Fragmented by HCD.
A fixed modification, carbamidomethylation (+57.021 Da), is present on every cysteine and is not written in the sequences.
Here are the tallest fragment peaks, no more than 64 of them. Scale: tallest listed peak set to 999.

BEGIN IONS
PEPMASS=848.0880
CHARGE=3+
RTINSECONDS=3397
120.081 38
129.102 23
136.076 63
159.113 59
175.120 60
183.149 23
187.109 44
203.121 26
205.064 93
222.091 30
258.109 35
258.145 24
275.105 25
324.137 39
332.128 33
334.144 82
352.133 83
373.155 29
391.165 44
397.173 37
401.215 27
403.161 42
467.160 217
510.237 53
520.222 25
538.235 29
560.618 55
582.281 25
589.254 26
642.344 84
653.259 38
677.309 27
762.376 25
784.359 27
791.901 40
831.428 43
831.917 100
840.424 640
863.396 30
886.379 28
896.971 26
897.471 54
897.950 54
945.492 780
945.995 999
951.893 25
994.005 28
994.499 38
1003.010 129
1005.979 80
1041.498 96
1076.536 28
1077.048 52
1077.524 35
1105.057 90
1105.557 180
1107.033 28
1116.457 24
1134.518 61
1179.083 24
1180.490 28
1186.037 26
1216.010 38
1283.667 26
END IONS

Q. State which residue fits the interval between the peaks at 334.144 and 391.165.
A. The gap amounts to 57.021; the matching residue is glycine (G) at residue mass 57.021.

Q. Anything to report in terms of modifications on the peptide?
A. Yes, record oxidation on M3.

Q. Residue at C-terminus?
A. R, arginine.

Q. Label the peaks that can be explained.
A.
- 175.120: y1
- 401.215: y3
- 1283.667: y10
- 642.344: y10(2+)
- 791.901: y13(2+)
- 840.424: y14(2+)
- 896.971: y15(2+)
- 945.492: y16(2+)
- 1003.010: y17(2+)
- 1076.536: y18(2+)
- 1105.057: y19(2+)
- 187.109: b2
- 334.144: b3
- 391.165: b4
- 538.235: b5
- 653.259: b6
- 863.396: b8
- 831.428: y14-H2O(2+)
- 831.917: y14-NH3(2+)
- 994.005: y17-H2O(2+)
- 994.499: y17-NH3(2+)
- 373.155: b4-H2O
- 520.222: b5-H2O
- 159.113: a2
- 510.237: a5
- 205.064: int. M[+15.9949]G
- 352.133: int. M[+15.9949]GF
- 397.173: int. PPSD
- 467.160: int. M[+15.9949]GFD
- 120.081: imm. F
- 136.076: imm. Y
- 897.471: y15(2+) isotope
- 945.995: y16(2+) isotope
- 1105.557: y19(2+) isotope

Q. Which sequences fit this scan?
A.
  SVM[+15.9949]GFDPLPPSDTIYSYVRPER [0.90]

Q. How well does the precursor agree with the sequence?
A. Since the calculated m/z is 848.0809, the error works out to +8.3 ppm.

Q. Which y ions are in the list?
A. y1, y3, y10, y13, y14, y15, y16, y17, y18 and y19.

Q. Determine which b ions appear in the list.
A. b2, b3, b4, b5, b6 and b8.

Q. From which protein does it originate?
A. Ribosome quality control complex subunit TCF25 (TCF25, Q9BQ70), residues 579 to 600.